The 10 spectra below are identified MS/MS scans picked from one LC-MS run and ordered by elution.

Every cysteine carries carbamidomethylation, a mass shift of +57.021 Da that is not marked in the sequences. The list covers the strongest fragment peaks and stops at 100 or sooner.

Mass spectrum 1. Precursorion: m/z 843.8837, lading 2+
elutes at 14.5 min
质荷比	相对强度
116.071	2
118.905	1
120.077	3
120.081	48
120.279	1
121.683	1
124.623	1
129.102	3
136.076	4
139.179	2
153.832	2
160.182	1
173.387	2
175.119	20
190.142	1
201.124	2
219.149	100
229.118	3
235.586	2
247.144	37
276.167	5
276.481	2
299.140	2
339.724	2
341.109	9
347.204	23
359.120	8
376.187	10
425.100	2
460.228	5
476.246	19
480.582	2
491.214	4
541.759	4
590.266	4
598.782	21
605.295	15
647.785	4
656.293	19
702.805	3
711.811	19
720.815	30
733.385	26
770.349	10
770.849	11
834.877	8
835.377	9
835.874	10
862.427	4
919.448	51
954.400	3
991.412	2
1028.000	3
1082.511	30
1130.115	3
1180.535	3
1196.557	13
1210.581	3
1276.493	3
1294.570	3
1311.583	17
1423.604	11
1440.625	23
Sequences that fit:
  FVEDNYGEKEEATR: 0.99
Fragment annotation:
y1 175.12
y2 276.17
y3 347.20
y4 476.25
y5 605.30
y6 733.39
y7 862.43
y8 919.45
y8²⁺ 460.23
y9 1082.51
y9²⁺ 541.76
y10 1196.56
y10²⁺ 598.78
y11 1311.58
y11²⁺ 656.29
y12 1440.63
y12²⁺ 720.82
y13²⁺ 770.35
b2 247.14
b3 376.19
b4 491.21
y10-NH3²⁺ 590.27
y11-NH3²⁺ 647.79
y12-NH3 1423.60
y12-H2O²⁺ 711.81
a2 219.15
precursor-H2O²⁺ 834.88
precursor-NH3²⁺ 835.38
int. VE-CO 201.12
int. VE 229.12
int. EDN-H2O 341.11
int. EDN 359.12
immonium F 120.08
immonium Y 136.08
y13²⁺ 13C 770.85
precursor-NH3²⁺ 13C 835.87

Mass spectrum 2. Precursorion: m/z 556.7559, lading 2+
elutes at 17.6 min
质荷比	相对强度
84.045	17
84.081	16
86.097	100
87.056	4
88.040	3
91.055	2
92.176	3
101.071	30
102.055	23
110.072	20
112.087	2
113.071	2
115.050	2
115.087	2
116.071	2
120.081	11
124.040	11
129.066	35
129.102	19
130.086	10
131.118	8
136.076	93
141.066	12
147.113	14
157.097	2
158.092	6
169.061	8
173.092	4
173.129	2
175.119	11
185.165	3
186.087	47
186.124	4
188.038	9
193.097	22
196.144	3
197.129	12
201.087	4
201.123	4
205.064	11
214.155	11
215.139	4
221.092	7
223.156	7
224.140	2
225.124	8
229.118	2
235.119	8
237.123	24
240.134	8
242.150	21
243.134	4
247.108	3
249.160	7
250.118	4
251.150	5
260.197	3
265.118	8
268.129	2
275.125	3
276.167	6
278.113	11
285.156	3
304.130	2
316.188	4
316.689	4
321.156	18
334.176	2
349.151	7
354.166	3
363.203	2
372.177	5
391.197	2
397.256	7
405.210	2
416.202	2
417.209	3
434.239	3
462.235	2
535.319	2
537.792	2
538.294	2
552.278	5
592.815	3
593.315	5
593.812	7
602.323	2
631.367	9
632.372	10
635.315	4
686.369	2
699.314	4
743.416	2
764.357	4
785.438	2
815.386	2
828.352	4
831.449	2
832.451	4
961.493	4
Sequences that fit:
  ANVEM(+15.99)FETR: 0.90
Fragment annotation:
y1 175.12
y2 276.17
y3 405.21
y4 552.28
y5 699.31
y6 828.35
b2 186.09
b3 285.16
y5-CH4SO 635.32
y6-CH4SO 764.36
b2-NH3 169.06
b3-NH3 268.13
a2 158.09
immonium E-H2O 84.05
immonium N 87.06
immonium E 102.06
immonium R-NH3 112.09
immonium F 120.08

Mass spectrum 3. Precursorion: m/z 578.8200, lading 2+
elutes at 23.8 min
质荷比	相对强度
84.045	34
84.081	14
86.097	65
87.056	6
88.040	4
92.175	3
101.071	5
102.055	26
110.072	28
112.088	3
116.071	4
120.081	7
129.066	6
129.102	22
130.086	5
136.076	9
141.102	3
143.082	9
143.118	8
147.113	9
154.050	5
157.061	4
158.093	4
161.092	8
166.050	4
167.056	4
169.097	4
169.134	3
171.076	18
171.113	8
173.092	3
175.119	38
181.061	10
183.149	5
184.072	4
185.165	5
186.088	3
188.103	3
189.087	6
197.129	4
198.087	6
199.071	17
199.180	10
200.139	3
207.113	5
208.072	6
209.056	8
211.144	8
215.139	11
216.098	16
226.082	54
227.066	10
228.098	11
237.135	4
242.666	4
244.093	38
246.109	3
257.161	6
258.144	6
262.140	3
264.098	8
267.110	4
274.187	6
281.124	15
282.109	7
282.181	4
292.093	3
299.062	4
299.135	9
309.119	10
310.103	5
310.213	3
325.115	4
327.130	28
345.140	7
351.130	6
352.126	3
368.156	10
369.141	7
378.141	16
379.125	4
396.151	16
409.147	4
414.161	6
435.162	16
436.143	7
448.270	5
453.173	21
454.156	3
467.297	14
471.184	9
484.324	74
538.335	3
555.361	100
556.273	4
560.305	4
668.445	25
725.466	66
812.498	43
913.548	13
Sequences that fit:
  ENTSGIAPLVR: 0.99
Fragment annotation:
y1 175.12
y2 274.19
y4 484.32
y5 555.36
y6 668.45
y7 725.47
y8 812.50
y9 913.55
b2 244.09
b3 345.14
y1-NH3 158.09
y2-NH3 257.16
y4-NH3 467.30
y5-NH3 538.34
y9-H2O²⁺ 448.27
b2-H2O 226.08
b2-NH3 227.07
b3-H2O 327.13
b4-H2O 414.16
b5-H2O 471.18
a1 102.06
a2 216.10
int. AP-CO 141.10
int. GI-CO 143.12
int. TS-CO 161.09
int. AP 169.10
int. TS-H2O 171.08
int. GI 171.11
int. PL-CO 183.15
int. TS 189.09
int. PL 211.14
int. TSG-H2O 228.10
int. TSG 246.11
int. SGI 258.14
int. IAP 282.18
int. PLV 310.21
immonium E-H2O 84.05
immonium L/I 86.10
immonium N 87.06
immonium R-NH3 112.09

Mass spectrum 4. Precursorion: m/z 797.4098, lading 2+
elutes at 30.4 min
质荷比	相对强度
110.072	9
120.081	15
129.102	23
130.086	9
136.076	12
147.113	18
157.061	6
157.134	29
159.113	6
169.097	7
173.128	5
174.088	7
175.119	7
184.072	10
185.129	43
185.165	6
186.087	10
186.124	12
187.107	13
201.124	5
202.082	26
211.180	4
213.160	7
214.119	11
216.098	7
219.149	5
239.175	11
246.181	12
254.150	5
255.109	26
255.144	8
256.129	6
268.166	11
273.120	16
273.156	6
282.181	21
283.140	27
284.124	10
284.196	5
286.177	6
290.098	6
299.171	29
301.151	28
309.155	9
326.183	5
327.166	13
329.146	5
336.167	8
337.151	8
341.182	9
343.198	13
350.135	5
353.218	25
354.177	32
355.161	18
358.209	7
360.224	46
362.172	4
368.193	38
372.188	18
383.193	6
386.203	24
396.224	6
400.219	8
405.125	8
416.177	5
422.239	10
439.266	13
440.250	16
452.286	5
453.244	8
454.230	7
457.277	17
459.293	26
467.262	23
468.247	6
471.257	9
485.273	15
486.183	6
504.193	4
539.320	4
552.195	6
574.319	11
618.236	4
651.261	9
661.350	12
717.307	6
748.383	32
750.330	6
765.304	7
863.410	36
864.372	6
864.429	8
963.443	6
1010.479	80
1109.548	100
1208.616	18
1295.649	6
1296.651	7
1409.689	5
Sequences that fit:
  IANSVVFDSSDVNVK: 0.99
Fragment annotation:
y1 147.11
y2 246.18
y3 360.22
y4 459.29
y5 574.32
y6 661.35
y7 748.38
y8 863.41
y9 1010.48
y10 1109.55
y11 1208.62
y12 1295.65
y13 1409.69
b2 185.13
b3 299.17
b4 386.20
b5 485.27
y1-H2O 129.10
y1-NH3 130.09
y3-NH3 343.20
b4-H2O 368.19
b5-H2O 467.26
b5-NH3 468.25
a2 157.13
a4 358.21
a5 457.28
int. SV-CO 159.11
int. SV-H2O 169.10
int. NS-CO 174.09
int. NS-H2O 184.07
int. AN 186.09
int. VN-CO 186.12
int. SV 187.11
int. NS 202.08
int. VN 214.12
int. ANS-H2O 255.11
int. SVV-H2O 268.17
int. ANS 273.12
int. NSV-H2O 283.14
int. SVV 286.18
int. DSS 290.10
int. NSV 301.15
int. DVN 329.15
int. FDS 350.14
int. VFD 362.17
int. ANSV 372.19
int. NSVV 400.22
int. DSSD 405.13
int. SDVN 416.18
immonium F 120.08
y12 13C 1296.65

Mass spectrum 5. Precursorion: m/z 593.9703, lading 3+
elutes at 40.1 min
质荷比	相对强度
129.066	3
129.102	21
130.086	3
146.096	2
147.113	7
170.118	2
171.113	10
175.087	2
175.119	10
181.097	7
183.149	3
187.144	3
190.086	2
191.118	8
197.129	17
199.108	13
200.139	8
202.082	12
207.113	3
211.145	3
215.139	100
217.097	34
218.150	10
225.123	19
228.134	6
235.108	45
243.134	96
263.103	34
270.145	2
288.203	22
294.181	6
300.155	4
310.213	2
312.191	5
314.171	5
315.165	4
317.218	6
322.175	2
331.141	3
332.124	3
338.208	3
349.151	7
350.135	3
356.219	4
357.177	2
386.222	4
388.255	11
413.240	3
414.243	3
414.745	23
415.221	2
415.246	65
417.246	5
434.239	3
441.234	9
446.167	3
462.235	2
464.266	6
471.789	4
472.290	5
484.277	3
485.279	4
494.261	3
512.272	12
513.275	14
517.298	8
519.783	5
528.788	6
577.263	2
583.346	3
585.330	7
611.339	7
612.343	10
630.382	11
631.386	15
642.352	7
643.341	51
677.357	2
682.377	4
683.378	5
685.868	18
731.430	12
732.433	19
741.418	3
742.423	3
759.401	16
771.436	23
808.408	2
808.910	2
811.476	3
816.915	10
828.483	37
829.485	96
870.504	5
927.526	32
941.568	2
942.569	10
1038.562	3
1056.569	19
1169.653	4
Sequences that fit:
  FDFSNLEGVKPEELR: 0.99
Fragment annotation:
y1 175.12
y2 288.20
y3 417.25
y5 643.34
y5²⁺ 322.18
y6 771.44
y6²⁺ 386.22
y7 870.50
y8 927.53
y8²⁺ 464.27
y9 1056.57
y9²⁺ 528.79
y10 1169.65
y10²⁺ 585.33
y11²⁺ 642.35
y12²⁺ 685.87
y13²⁺ 759.40
y14²⁺ 816.92
b2 263.10
y9-H2O 1038.56
y9-H2O²⁺ 519.78
y12-NH3²⁺ 677.36
y14-NH3²⁺ 808.41
a2 235.11
int. LEG 300.16
int. SNL 315.17
int. FSN-H2O 331.14
int. DFS-H2O 332.12
int. FSN 349.15
int. DFS 350.14
int. NLE 357.18
int. FSNL 462.24
y14-NH3²⁺ 13C 808.91

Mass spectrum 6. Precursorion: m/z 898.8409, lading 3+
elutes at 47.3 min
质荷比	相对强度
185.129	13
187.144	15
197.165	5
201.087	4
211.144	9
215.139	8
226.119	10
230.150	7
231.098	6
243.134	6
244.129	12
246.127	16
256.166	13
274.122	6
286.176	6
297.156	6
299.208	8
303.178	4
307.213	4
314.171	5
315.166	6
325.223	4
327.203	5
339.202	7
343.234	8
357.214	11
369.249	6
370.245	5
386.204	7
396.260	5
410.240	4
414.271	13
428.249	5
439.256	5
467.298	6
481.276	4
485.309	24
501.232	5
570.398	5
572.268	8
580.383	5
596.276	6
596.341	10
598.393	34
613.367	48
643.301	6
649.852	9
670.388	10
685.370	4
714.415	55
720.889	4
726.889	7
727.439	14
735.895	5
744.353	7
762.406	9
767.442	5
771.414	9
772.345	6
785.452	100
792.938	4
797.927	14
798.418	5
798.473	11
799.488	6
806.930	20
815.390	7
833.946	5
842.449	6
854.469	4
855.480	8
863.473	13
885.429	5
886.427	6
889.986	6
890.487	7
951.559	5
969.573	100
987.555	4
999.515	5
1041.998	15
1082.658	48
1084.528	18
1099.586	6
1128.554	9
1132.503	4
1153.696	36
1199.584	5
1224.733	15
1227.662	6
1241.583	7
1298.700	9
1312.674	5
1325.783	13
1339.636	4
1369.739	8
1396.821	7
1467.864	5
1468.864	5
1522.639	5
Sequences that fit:
  KTIAAIEAGDKEAATAALAIATPLLDR: 0.99
Fragment annotation:
y5 613.37
y6 714.42
y7 785.45
y9 969.57
y10 1082.66
y11 1153.70
y12 1224.73
y13 1325.78
y14 1396.82
y15 1467.86
b2 230.15
b3 343.23
b4 414.27
b5 485.31
b6 598.39
b7 727.44
b8 798.47
b9²⁺ 428.25
b12 1227.66
b13 1298.70
b13²⁺ 649.85
b14 1369.74
b14²⁺ 685.37
b15²⁺ 735.90
b16²⁺ 771.41
b17²⁺ 806.93
b18²⁺ 863.47
y3-NH3 386.20
y5-NH3 596.34
y7-H2O 767.44
y9-H2O 951.56
b3-H2O 325.22
b4-H2O 396.26
b5-H2O 467.30
b6-H2O 580.38
b15-H2O²⁺ 726.89
b16-H2O²⁺ 762.41
b17-H2O²⁺ 797.93
b17-NH3²⁺ 798.42
b18-H2O²⁺ 854.47
b19-H2O²⁺ 889.99
b19-NH3²⁺ 890.49
a6 570.40
int. IA 185.13
int. TI-CO 187.14
int. EA 201.09
int. PL 211.14
int. TI 215.14
int. IE 243.13
int. DK 244.13
int. IAA 256.17
int. TIA 286.18
int. AIE 314.17
int. AATA 315.17
int. AALA 327.20
int. TIAA 357.21
int. IAAI 369.25
int. PLLD 439.26
y15 13C 1468.86

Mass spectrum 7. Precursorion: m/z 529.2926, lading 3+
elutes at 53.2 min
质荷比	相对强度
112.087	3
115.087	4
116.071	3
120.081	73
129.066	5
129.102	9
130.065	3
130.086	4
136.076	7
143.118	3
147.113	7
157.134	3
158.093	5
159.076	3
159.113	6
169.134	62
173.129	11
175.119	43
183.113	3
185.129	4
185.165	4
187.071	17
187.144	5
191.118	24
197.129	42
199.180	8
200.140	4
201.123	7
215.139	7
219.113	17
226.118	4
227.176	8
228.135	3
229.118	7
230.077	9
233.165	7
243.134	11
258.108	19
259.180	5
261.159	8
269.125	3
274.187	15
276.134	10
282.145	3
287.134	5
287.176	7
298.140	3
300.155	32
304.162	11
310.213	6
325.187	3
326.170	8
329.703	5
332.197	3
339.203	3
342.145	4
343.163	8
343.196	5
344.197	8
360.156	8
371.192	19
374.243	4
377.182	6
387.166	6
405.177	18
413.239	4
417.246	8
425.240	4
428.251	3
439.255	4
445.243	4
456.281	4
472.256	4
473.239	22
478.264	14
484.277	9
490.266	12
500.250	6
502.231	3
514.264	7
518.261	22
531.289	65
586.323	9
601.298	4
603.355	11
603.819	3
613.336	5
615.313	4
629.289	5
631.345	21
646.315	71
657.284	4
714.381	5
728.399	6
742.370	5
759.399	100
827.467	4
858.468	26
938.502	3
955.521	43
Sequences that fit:
  FAGELLPVIDNLER: 0.99
Fragment annotation:
y1 175.12
y2 304.16
y3 417.25
y4 531.29
y5 646.32
y6 759.40
y7 858.47
y8 955.52
y8²⁺ 478.26
b2 219.11
b3 276.13
b4 405.18
b5 518.26
b6 631.35
b7 728.40
b8 827.47
y1-NH3 158.09
y2-NH3 287.13
y4-NH3 514.26
y5-NH3 629.29
y6-NH3 742.37
y8-NH3 938.50
b4-H2O 387.17
b5-H2O 500.25
b6-H2O 613.34
a2 191.12
a4 377.18
a5 490.27
int. AG 129.07
int. GE-CO 159.08
int. PV-CO 169.13
int. GE 187.07
int. PV 197.13
int. LL-CO 199.18
int. NL-CO 200.14
int. ID-CO 201.12
int. EL-CO 215.14
int. LL 227.18
int. NL 228.14
int. ID 229.12
int. DN 230.08
int. EL 243.13
int. AGE 258.11
int. GEL-H2O 282.15
int. GEL 300.16
int. LPV 310.21
int. IDN 343.16
int. AGEL 371.19
int. GELL 413.24
int. PVID 425.24
immonium R-NH3 112.09
immonium F 120.08

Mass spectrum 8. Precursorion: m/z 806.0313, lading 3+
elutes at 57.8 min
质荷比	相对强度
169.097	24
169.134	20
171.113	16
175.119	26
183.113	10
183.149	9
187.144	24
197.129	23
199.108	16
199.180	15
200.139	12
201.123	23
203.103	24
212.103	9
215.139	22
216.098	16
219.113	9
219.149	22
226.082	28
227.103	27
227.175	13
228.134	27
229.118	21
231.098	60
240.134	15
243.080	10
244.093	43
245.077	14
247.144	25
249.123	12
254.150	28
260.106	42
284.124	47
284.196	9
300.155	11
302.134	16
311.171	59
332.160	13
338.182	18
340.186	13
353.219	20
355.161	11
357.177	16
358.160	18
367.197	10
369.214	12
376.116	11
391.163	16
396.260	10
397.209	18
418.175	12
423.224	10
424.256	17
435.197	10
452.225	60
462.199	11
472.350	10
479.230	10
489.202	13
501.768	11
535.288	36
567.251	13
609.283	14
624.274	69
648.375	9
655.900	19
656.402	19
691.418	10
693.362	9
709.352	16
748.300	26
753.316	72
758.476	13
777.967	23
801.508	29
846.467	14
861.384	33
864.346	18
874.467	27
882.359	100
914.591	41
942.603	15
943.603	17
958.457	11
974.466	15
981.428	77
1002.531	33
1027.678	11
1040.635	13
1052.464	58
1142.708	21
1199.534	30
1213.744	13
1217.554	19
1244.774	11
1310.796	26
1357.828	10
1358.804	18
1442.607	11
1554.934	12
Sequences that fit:
  MQMDELLINEFAVEEGDNYR: 0.99
Fragment annotation:
y1 175.12
y2 338.18
y3 452.23
y4 567.25
y5 624.27
y6 753.32
y7 882.36
y8 981.43
y9 1052.46
y10 1199.53
y12 1442.61
b2 260.11
b6 748.30
b7 861.38
b8 974.47
b10 1217.55
y3-NH3 435.20
y7-H2O 864.35
b2-NH3 243.08
int. AVE 300.16
int. INE 357.18
int. DEL 358.16
int. MDE 376.12
int. NEF 391.16
int. NEFA 462.20
int. MDEL 489.20

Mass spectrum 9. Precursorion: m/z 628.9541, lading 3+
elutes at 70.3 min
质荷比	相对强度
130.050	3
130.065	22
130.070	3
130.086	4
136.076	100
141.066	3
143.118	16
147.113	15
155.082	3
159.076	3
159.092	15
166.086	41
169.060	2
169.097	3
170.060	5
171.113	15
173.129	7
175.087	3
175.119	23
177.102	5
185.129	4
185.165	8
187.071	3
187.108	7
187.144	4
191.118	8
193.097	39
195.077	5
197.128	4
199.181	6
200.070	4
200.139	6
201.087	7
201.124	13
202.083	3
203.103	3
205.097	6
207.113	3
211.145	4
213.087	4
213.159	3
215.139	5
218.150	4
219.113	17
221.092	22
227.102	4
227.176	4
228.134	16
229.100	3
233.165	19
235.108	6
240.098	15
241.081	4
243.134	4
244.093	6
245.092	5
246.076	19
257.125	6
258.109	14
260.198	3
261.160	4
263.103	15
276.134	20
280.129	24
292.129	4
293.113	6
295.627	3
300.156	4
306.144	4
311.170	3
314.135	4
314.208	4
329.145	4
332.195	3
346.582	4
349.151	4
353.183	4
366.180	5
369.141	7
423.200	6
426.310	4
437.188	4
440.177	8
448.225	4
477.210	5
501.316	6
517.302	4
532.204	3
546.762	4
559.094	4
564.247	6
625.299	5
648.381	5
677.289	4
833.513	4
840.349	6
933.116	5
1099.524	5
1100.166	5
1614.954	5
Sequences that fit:
  GYQQEAYETGFAFLNF: 0.90
Fragment annotation:
y1 166.09
y2 280.13
b2 221.09
b3 349.15
b4 477.21
b6 677.29
b7 840.35
y2-NH3 263.10
a2 193.10
int. GFA 276.13
int. TGF 306.14
int. QEA 329.15
int. AFL 332.20
int. FAF 366.18
int. GFAF 423.20
immonium Y 136.08

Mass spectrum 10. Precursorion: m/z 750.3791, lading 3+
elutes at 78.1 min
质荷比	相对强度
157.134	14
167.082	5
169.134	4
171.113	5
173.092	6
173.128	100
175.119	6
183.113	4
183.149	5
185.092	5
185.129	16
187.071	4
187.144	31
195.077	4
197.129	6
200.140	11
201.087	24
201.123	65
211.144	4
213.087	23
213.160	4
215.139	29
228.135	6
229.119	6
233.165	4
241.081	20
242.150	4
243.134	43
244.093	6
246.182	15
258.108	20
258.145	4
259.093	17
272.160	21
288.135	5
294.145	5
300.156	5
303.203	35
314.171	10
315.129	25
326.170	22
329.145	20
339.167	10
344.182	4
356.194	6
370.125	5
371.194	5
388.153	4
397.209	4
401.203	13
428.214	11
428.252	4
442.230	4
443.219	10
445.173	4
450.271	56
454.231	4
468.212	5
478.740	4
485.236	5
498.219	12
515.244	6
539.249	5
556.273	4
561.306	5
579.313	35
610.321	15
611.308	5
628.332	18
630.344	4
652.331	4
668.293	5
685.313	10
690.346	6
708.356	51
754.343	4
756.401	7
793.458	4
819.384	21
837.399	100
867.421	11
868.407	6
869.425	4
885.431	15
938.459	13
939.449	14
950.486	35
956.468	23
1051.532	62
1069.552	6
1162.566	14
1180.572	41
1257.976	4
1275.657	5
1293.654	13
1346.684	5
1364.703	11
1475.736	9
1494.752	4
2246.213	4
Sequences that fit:
  SLAENLQEALETLEEEFGVK: 0.99
Fragment annotation:
y2 246.18
y3 303.20
y4 450.27
y5 579.31
y6 708.36
y7 837.40
y8 950.49
y9 1051.53
y10 1180.57
y11 1293.65
y12 1364.70
b2 201.12
b3 272.16
b4 401.20
b5 515.24
b6 628.33
b8 885.43
b9 956.47
b10 1069.55
y5-H2O 561.31
y6-H2O 690.35
y7-H2O 819.38
y10-H2O 1162.57
y11-H2O 1275.66
y12-H2O 1346.68
y13-H2O 1475.74
b2-H2O 183.11
b5-NH3 498.22
b6-H2O 610.32
b6-NH3 611.31
b8-H2O 867.42
b8-NH3 868.41
b9-H2O 938.46
b9-NH3 939.45
a2 173.13
int. LA-CO 157.13
int. AE-CO 173.09
int. LA 185.13
int. TL-CO 187.14
int. TL-H2O 197.13
int. NL-CO 200.14
int. AE 201.09
int. TL 215.14
int. NL 228.14
int. EE-H2O 241.08
int. LQ 242.15
int. LE 243.13
int. EN 244.09
int. QE 258.11
int. EE 259.09
int. LAE 314.17
int. AEN 315.13
int. LET-H2O 326.17
int. QEA 329.15
int. LET 344.18
int. NLQ 356.19
int. LQE 371.19
int. LAEN 428.21
int. LQEA 442.23
int. ENLQ 485.24

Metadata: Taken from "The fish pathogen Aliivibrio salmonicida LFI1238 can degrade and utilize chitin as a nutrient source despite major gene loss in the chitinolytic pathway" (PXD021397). The biological material was derived from Aliivibrio salmonicida LFI1238. Sample details: strain: LFI1238; medium: minimal medium with 1% beta-chitin as sole carbon source; time: mid-exponential phase. Proteolytic enzyme: trypsin. Acquired on Q Exactive with HCD.